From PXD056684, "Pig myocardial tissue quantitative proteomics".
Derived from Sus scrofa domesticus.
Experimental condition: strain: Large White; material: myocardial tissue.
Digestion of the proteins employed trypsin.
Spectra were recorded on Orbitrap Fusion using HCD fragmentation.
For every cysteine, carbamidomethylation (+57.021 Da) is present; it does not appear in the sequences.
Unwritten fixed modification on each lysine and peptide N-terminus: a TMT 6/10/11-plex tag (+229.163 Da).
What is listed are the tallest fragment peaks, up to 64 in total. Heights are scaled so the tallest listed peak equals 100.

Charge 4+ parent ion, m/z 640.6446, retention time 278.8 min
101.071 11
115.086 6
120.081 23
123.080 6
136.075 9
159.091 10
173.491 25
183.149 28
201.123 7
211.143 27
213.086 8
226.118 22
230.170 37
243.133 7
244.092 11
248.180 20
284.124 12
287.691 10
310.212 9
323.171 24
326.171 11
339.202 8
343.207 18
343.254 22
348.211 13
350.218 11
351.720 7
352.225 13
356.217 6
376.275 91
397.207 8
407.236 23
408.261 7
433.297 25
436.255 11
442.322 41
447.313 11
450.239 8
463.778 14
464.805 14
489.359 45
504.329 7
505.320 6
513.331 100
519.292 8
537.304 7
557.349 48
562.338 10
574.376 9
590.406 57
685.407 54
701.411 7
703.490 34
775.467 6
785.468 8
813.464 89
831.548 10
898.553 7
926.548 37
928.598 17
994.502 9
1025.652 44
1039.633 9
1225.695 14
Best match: LVN[Deamidated]QQLLADPLVPPQLTIK
How sure: 98%
Formula: C113[13C]8H205N25[15N]2O32 | Calculated monoisotopic mass: 2558.5453 Da | Share of listed intensity explained: 75% | Backbone bonds with an ion: 15 of 18 | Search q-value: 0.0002
Peak identities:
| m/z | ion |
|---|---|
| 376.275 | y1 |
| 489.359 | y2 |
| 590.406 | y3 |
| 703.490 | y4 |
| 831.548 | y5 |
| 928.598 | y6 |
| 464.805 | y6^2+ |
| 1025.652 | y7 |
| 513.331 | y7^2+ |
| 343.254 | b1 |
| 442.322 | b2 |
| 557.349 | b3 |
| 685.407 | b4 |
| 813.464 | b5 |
| 926.548 | b6 |
| 1039.633 | b7 |
| 1225.695 | b9 |
| 504.329 | y7-H2O^2+ |
| 785.468 | a5 |
| 898.553 | a6 |
| 183.149 | PL-CO internal |
| 211.143 | PL internal |
| 213.086 | DP internal |
| 226.118 | PQ internal |
| 244.092 | N[Deamidated]Q internal |
| 284.124 | ADP internal |
| 310.212 | PLV internal |
| 323.171 | PPQ internal |
| 326.171 | DPL internal |
| 339.202 | PQL internal |
| 397.207 | LADP internal |
| 436.255 | PPQL internal |
| 537.304 | PPQLT internal |
| 101.071 | immonium Q |
| 230.170 | intact tag |